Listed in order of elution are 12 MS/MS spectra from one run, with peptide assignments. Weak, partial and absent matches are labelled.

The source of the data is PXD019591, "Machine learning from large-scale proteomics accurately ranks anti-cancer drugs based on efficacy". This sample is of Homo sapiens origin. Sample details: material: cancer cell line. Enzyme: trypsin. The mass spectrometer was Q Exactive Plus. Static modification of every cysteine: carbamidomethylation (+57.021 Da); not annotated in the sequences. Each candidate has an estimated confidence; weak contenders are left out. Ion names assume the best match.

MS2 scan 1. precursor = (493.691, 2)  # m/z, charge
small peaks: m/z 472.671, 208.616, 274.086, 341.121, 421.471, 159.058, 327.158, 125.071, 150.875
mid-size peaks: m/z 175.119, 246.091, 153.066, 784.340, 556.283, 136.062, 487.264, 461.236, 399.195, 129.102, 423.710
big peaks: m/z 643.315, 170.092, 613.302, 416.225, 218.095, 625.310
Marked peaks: 175.119 y1 | 416.225 y4 | 208.616 y4 2+ | 487.264 y5 | 246.091 b2 | 399.195 y4-NH3 | 556.283 y6-H3PO4 | 643.315 y7-H3PO4 | 218.095 a2
Candidate: NMSS(ph)APGSR, more likely than not; NMS(ph)SAPGSR, less likely

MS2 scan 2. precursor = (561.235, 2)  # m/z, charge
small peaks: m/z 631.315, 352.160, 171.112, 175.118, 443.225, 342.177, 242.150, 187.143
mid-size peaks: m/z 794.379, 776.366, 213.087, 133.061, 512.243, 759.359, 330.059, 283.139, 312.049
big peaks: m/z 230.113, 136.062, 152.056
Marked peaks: 133.061 y1 | 230.113 y2 | 512.243 y5 | 171.112 b2 | 242.150 b3 | 443.225 b5 | 213.087 y2-NH3 | 794.379 b9-H3PO4 | 283.139 internal PGQ
Candidate: LGASNS(ph)PGQPN, almost certain
Modified residues: phosphorylation on S6 | Specificity: one end was not made by the enzyme

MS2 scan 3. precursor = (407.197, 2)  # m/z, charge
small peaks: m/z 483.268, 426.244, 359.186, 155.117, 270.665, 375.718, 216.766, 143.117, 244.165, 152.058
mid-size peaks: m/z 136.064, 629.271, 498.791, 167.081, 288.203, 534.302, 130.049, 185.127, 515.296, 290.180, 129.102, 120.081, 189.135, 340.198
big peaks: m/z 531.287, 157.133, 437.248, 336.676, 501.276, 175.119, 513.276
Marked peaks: 175.119 y1 | 288.203 y2 | 629.271 y5 | 185.127 b2 | 531.287 y5-H3PO4 | 157.133 a2
Candidate: ALS(ph)SSLR, more likely than not; ALSS(ph)SLR, less likely; ALSSS(ph)LR, less likely

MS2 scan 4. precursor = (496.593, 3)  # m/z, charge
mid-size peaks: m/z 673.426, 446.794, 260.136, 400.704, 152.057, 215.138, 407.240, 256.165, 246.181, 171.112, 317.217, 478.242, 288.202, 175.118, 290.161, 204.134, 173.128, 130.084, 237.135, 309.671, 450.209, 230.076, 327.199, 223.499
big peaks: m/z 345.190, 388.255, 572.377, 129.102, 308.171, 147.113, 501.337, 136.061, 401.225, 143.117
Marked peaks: 147.113 y1 | 246.181 y2 | 317.217 y3 | 388.255 y4 | 501.337 y5 | 572.377 y6 | 673.426 y7 | 171.112 b2 | 308.171 b3 | 407.240 b4 | 129.102 y1-H2O | 130.084 y1-NH3 | 290.161 b3-H2O | 143.117 a2 | 237.135 internal VH | 256.165 internal ALA | 327.199 internal ALAA
Candidate: AVHVSGS(ph)PTALAAVK, highly likely; AVHVS(ph)GSPTALAAVK, less likely
Modified residues: phosphorylation on S7 | Specificity: one end was not made by the enzyme

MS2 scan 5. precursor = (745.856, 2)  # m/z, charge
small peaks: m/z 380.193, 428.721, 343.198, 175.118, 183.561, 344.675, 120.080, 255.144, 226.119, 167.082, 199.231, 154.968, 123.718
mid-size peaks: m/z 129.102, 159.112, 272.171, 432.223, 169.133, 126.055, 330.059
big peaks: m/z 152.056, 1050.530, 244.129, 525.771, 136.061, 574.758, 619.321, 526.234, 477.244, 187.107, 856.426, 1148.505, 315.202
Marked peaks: 175.118 y1 | 272.171 y2 | 619.321 y5 | 526.234 y9 2+ | 1148.505 y10 | 574.758 y10 2+ | 187.107 b2 | 244.129 b3 | 343.198 b4 | 255.144 y2-NH3 | 380.193 y7-H3PO4 2+ | 856.426 y8-H3PO4 | 428.721 y8-H3PO4 2+ | 477.244 y9-H3PO4 2+ | 1050.530 y10-H3PO4 | 525.771 y10-H3PO4 2+ | 226.119 b3-H2O | 159.112 a2 | 315.202 a4
Candidate: SVGVPPPAS(ph)PSYPR, almost certain
Modified residues: phosphorylation on S9 | Specificity: one end was not made by the enzyme

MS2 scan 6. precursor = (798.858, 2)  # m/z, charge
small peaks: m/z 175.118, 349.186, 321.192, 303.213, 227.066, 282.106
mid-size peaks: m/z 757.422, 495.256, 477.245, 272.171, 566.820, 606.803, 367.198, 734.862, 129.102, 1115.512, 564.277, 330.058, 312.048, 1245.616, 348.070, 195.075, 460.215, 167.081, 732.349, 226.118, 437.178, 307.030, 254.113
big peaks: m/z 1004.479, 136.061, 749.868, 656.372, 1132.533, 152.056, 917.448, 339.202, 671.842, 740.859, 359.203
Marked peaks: 175.118 y1 | 272.171 y2 | 359.203 y3 | 656.372 y6 | 757.422 y7 | 917.448 y8 | 1004.479 y9 | 1132.533 y10 | 1245.616 y11 | 671.842 y12 2+ | 1115.512 y10-NH3 | 254.113 b3-H3PO4 | 367.198 b4-H3PO4 | 495.256 b5-H3PO4 | 749.868 parent-H3PO4 2+ | 339.202 internal PLQ
Candidate: SS(ph)PLQSCTPSLSPR, more likely than not; S(ph)SPLQSCTPSLSPR, less likely

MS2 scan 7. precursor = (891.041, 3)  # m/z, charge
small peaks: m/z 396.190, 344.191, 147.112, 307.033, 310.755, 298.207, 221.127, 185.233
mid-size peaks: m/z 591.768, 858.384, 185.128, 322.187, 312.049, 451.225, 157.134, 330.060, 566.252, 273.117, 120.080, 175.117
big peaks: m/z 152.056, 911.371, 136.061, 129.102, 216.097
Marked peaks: 175.117 y1 | 322.187 y2 | 451.225 y3 | 566.252 y4 | 591.768 y10 2+ | 911.371 y17-H2O 2+ | 858.384 parent-H3PO4 3+ | 120.080 imm. F
Candidate: KVT(ph)FFEPGSGDEN(deam)GTSNKEDEFR, about even

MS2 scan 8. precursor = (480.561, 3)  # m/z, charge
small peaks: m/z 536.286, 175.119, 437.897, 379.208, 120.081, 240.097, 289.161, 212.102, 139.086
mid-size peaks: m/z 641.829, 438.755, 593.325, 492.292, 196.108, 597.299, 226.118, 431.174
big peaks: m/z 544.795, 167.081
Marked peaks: 175.119 y1 | 379.208 y3 | 492.292 y4 | 438.755 y7 2+ | 544.795 y9 2+ | 593.325 y10 2+ | 536.286 y9-NH3 2+ | 597.299 internal PDRID | 120.081 imm. F
Candidate: SS(ph)PPDRIDIFGR, highly likely; S(ph)SPPDRIDIFGR, less likely
Modified residues: phosphorylation on S2 | Specificity: one end was not made by the enzyme

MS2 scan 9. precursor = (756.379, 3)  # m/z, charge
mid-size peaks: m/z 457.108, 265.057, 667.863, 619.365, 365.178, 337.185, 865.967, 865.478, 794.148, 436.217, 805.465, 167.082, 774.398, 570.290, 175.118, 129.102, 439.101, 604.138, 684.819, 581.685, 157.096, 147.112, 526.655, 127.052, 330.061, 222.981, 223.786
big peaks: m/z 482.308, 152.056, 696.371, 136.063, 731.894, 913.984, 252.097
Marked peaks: 175.118 y1 | 482.308 y4 | 619.365 y5 | 805.465 y7 | 667.863 y12 2+ | 696.371 y13 2+ | 731.894 y14 2+ | 865.478 y17 2+
Candidate: SSVPS(ph)PGLAGPVTMTSVHPPIR, about even; S(ph)SVPSPGLAGPVTMTSVHPPIR, less likely; SS(ph)VPSPGLAGPVTMTSVHPPIR, less likely

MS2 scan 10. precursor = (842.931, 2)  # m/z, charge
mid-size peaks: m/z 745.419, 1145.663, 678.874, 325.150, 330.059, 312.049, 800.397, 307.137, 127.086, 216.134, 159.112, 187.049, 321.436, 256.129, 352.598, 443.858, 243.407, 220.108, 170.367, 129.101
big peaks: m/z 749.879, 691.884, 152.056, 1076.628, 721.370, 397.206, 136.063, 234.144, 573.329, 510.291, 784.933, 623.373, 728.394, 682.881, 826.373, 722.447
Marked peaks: 234.144 y2 | 397.206 y3 | 510.291 y4 | 623.373 y5 | 722.447 y6 | 1076.628 y10 | 721.370 y13 2+ | 749.879 y14 2+ | 129.101 y1-H2O | 1145.663 y11-H3PO4 | 573.329 y11-H3PO4 2+ | 159.112 a2 | 216.134 a3 | 256.129 internal GPT
Candidate: SVGPTS(ph)PSAVVLLYSK, almost certain
Modified residues: phosphorylation on S6 | Specificity: one end was not made by the enzyme

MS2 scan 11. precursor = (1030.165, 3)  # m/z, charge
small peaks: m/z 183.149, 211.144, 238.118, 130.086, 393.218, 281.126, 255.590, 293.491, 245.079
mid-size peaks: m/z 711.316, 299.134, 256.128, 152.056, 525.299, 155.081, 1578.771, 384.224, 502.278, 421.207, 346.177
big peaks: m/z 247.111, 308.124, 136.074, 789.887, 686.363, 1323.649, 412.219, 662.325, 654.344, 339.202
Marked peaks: 247.111 y2 | 346.177 y3 | 502.278 y4 | 686.363 y6 | 711.316 y13 2+ | 308.124 b3 | 421.207 b4 | 1323.649 y13-H3PO4 | 662.325 y13-H3PO4 2+ | 1578.771 y16-H3PO4 | 789.887 y16-H3PO4 2+ | 155.081 internal PG | 183.149 internal IP-CO | 211.144 internal IP | 238.118 internal PGT-H2O | 256.128 internal PGT | 281.126 internal PSN-H2O | 299.134 internal PSN | 339.202 internal PLQ | 412.219 internal IPSN | 525.299 internal PSNIL | 654.344 internal PSNILE | 136.074 imm. Y
Candidate: SGYIPSNILEPLQPGTPGTQGQS(ph)PSRVPM, highly likely
Modified residues: phosphorylation on S23 | Specificity: one end was not made by the enzyme

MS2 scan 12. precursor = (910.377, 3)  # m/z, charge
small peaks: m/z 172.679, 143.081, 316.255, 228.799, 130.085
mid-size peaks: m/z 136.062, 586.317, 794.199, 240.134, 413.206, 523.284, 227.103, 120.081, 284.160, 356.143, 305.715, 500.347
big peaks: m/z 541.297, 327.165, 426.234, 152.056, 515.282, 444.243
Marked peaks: none
Candidate: none found